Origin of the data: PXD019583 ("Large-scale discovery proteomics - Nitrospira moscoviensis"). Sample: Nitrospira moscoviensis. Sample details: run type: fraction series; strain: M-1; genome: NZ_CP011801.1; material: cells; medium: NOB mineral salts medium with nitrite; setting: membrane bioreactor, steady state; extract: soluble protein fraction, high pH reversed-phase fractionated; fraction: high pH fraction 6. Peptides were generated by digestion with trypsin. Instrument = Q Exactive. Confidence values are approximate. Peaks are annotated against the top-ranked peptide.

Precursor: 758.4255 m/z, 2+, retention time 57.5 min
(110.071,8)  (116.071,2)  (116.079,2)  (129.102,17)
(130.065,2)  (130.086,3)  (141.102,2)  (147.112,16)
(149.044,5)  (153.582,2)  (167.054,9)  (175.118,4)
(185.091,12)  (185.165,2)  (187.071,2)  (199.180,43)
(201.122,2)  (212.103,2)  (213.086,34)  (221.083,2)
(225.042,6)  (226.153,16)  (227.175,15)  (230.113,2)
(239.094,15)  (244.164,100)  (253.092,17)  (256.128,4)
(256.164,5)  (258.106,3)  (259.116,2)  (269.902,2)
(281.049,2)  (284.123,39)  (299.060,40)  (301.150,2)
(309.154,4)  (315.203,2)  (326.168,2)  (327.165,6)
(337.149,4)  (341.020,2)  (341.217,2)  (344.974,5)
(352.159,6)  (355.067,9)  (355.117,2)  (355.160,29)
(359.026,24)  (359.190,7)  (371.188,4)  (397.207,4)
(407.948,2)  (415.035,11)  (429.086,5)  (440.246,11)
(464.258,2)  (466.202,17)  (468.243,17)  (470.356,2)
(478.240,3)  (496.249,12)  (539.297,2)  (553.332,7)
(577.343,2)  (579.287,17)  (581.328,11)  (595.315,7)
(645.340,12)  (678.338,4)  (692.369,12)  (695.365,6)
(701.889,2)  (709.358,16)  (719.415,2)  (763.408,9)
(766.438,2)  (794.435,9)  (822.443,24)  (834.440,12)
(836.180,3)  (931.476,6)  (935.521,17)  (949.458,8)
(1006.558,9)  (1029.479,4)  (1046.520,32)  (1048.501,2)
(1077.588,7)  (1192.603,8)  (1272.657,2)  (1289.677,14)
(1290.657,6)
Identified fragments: 147.112 -> y1; 244.164 -> y2; 359.190 -> y3; 496.249 -> y4; 595.315 -> y5; 709.358 -> y6; 822.443 -> y7; 935.521 -> y8; 1006.558 -> y9; 1077.588 -> y10; 539.297 -> y10++; 1289.677 -> y12; 645.340 -> y12++; 701.889 -> y13++; 227.175 -> b2; 581.328 -> b6; 129.102 -> y1-H2O; 130.086 -> y1-NH3; 226.153 -> y2-H2O; 478.240 -> y4-H2O; 1272.657 -> y12-NH3; 199.180 -> a2; 553.332 -> a6; 256.164 -> AAL internal; 258.106 -> DAA internal; 284.123 -> PDA internal; 326.168 -> LPD internal; 341.217 -> LLN internal; 352.159 -> VHD internal; 355.160 -> PDAA internal; 371.188 -> DAAL internal; 397.207 -> LPDA internal; 464.258 -> LNVH internal; 466.202 -> NVHD internal; 468.243 -> PDAAL internal; 110.071 -> immonium H
Proposed sequence: ILPDAALLNVHDPK
Chance of being right: 0.99
Calculated mass: 1514.8457 Da | Share of listed intensity explained: 55% | Bonds covered: 12 of 13 | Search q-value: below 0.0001 | From protein: Malonyl CoA-acyl carrier protein transacylase (fabD, A0A0K2G8B4) | Position in protein: 288-301 | Observed mass: 1514.836 Da | Residues the ladder does not order: P3-D4